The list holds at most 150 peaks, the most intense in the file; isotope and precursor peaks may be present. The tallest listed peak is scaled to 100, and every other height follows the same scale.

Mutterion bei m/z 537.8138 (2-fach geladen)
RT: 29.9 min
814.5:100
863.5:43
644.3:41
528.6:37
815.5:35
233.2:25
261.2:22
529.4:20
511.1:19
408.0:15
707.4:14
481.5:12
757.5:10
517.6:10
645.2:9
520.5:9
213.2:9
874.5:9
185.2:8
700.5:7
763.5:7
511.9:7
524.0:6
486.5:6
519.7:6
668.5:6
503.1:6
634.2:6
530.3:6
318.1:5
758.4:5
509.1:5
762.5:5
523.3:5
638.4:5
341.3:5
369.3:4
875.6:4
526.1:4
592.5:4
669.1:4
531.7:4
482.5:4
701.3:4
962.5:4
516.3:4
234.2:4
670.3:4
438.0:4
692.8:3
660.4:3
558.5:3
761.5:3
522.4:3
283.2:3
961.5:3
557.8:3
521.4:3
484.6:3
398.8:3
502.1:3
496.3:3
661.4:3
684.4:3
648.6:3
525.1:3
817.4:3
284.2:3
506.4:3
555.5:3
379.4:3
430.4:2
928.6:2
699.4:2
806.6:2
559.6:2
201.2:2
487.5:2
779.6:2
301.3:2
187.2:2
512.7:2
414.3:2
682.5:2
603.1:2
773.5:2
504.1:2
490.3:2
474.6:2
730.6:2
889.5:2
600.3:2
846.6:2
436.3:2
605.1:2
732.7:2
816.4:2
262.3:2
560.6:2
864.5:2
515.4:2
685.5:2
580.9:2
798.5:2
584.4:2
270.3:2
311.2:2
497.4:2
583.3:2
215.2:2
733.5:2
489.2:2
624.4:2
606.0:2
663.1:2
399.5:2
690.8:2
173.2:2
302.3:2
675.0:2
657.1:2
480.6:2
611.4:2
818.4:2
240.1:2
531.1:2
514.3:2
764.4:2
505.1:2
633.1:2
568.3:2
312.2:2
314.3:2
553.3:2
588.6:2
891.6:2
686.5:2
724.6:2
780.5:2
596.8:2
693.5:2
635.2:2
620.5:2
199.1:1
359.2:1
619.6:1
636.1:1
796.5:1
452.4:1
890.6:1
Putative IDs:
1. LFGPTELGLK: very high, 99%
Modifications: none
Theoretical neutral mass: 1073.6121 Da
Precursor error: +0.9 ppm
Matched intensity: 30%
Cleavages seen: 6 of 9
Residues whose order the peaks leave open: E6-L9
Annotation: 814.5 (y_8); 528.6 (p-H2O(2+)); 233.2 (a_2); 261.2 (b_2); 408.0 (y_8(2+)); 481.5 (y_9(2+)); 757.5 (y_7); 318.1 (b_3); 516.3 (b_5); 660.4 (y_6); 961.5 (y_9); 928.6 (b_9)

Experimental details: Species sampled: Eubacterium limosum. Conditions of this sample: strain: ATCC 8486; material: cells; medium: defined medium with 50 mM proline betaine; treatment: growth substrate proline betaine. The protease used was trypsin. The data come from Orbitrap Fusion. Fragment m/z values are accurate only to about 0.5.